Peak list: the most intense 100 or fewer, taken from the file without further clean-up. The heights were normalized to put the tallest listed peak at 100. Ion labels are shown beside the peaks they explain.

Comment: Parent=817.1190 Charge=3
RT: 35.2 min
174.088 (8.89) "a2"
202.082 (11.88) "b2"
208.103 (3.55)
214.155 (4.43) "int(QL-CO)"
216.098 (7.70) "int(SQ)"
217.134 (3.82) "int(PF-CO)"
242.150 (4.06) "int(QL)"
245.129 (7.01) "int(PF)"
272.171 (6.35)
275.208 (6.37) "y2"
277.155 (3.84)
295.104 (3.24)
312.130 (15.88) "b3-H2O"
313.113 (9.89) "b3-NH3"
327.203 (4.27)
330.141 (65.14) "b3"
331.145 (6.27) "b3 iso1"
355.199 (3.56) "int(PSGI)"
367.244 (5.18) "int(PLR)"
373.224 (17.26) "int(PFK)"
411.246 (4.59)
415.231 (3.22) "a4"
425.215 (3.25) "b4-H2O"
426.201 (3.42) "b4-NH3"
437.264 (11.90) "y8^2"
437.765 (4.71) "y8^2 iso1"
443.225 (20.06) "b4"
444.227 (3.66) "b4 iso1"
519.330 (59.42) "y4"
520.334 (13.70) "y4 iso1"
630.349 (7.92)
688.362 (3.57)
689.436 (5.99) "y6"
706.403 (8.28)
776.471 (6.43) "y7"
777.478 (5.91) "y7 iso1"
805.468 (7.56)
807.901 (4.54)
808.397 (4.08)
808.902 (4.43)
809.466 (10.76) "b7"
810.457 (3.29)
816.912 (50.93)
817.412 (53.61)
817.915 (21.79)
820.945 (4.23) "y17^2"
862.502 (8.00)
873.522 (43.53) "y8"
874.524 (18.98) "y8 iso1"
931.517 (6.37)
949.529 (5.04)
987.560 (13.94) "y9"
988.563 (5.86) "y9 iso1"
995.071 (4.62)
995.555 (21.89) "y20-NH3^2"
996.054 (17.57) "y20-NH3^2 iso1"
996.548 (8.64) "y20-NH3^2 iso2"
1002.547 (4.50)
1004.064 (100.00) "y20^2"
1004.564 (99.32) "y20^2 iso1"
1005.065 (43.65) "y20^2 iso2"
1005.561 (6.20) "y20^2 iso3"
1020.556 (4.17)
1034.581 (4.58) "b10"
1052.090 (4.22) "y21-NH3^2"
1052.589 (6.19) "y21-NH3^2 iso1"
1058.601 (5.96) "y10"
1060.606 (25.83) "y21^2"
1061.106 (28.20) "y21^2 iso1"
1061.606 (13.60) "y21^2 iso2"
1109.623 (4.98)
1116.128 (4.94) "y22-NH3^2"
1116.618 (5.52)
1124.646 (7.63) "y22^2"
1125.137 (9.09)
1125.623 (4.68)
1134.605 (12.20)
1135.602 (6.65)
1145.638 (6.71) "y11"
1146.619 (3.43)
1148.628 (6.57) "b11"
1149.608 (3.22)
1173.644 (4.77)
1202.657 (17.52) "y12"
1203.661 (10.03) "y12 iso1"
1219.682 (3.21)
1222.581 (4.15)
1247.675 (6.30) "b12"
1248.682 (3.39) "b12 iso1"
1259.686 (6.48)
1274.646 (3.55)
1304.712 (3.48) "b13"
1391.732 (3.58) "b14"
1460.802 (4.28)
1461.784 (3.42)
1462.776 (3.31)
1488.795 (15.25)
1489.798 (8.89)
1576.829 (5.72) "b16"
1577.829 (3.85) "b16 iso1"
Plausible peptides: {"NSQLPLRPGANVGSANPSGIPFKK": 0.99}
Mods: none
Calculated mass: 2448.3237 Da
Mass error: +4.7 ppm
Bonds covered: 15 of 23
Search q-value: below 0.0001
Measured neutral mass: 2448.335 Da
Order not shown by the fragments: N1-S2, P5-R7, P8-A10, G19-I20, P21-F22

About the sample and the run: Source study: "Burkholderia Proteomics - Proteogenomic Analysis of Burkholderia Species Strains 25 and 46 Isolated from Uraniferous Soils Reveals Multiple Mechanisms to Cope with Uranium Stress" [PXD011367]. The sample was prepared from Burkholderia sp. H5.7(2011). Recorded for this sample: strain: SRS-46; genome: SAMN08567954; material: cells; treatment: untreated (no uranium); dose: 0 µM uranium; time: 1 day; medium: 4 M medium with 0.04% yeast extract. Cleavage enzyme: trypsin. Note that the instrument was Q Exactive.